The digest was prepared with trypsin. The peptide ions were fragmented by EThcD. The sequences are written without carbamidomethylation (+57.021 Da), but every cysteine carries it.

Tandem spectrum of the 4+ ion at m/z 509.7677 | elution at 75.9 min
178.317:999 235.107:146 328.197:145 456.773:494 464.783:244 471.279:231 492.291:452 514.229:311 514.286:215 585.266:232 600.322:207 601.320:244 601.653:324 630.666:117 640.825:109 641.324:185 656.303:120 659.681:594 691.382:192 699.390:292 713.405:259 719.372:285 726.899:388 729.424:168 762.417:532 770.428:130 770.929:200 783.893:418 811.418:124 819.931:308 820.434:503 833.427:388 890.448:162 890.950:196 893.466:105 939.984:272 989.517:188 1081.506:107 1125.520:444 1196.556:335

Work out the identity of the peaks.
{"729.424": "y6", "464.783": "y8(2+)", "699.390": "y12(2+)", "770.428": "y14(2+)", "601.320": "y16(3+)", "471.279": "z4", "600.322": "z5", "713.405": "z6", "456.773": "z8(2+)", "514.286": "z9(2+)", "691.382": "z12(2+)", "726.899": "z13(2+)", "762.417": "z14(2+)", "819.931": "z15(2+)", "893.466": "z16(2+)", "235.107": "b2", "514.229": "c4", "585.266": "c5", "656.303": "c6", "1125.520": "c10", "1196.556": "c11", "719.372": "c13(2+)", "783.893": "c14(2+)", "833.427": "c15(2+)", "890.448": "c16(2+)", "939.984": "c17(2+)", "601.653": "y16(3+) isotope", "770.929": "y14(2+) isotope", "820.434": "z15(2+) isotope", "890.950": "c16(2+) isotope"}

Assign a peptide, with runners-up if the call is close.
#1 FSFDAAKPEDAKIEVNVR: very high